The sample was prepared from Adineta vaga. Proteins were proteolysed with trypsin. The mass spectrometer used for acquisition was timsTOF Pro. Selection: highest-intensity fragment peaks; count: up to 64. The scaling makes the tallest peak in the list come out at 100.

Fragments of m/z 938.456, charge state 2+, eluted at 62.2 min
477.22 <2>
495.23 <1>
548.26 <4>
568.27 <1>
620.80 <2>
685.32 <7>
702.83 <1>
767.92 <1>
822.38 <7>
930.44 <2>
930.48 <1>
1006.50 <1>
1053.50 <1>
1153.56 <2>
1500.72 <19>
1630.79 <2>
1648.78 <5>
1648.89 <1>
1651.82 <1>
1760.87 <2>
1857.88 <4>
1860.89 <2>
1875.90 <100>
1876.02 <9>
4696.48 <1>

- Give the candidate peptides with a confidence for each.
  DLFPYSFAIHHAGMNR
Certainty: near certain, 99%

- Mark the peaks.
  477.22	y4
548.26	y5 +A
685.32	y6 +H
822.38	y7 +H
1006.50	y9 +AI
1153.56	y10 +F
620.80	y11 2+ +S
1500.72	y13 +PY
1760.87	y15 +LF
1875.90	precursor